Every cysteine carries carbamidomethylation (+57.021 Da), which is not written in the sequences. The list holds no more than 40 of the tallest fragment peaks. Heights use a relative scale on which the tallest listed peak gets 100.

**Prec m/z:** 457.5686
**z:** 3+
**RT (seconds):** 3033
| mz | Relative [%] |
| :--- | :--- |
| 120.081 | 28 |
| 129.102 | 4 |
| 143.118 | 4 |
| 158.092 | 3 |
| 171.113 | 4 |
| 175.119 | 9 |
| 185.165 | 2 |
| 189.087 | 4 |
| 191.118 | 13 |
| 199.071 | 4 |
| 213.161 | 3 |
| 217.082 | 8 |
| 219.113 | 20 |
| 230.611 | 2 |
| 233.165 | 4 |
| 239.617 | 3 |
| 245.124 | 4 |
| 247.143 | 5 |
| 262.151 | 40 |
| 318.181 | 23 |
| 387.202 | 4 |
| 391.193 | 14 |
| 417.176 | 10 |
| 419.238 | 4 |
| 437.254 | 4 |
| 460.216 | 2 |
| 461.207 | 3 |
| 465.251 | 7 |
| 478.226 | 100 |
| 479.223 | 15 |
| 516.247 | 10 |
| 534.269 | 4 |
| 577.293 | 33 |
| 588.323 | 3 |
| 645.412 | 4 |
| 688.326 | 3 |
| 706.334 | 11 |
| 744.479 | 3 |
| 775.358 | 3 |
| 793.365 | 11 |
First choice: FAVFLSEVSESR
Conf.: 99%
Runners-up: nothing close
Calculated mass: 1369.6878 Da
Mass error: -2.8 ppm
Taxon: Homo sapiens
Fragment assignments: immonium F = 120.081 | int(AV-CO) = 143.118 | y1-NH3 = 158.092 | int(AV) = 171.113 | y1 = 175.119 | int(SE-CO) = 189.087 | a2 = 191.118 | int(SE-H2O) = 199.071 | int(SE) = 217.082 | b2 = 219.113 | y4-H2O^2+ = 230.611 | y4^2+ = 239.617 | y2-NH3 = 245.124 | int(VF) = 247.143 | y2 = 262.151 | b3 = 318.181 | y3 = 391.193 | a4 = 437.254 | y4-H2O = 460.216 | b4 = 465.251 | y4 = 478.226 | y5 = 577.293 | y6-H2O = 688.326 | y6 = 706.334 | y7-H2O = 775.358 | y7 = 793.365

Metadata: Sample source (organism): Homo sapiens. The proteins were cleaved with trypsin. Precursor fragmentation: HCD.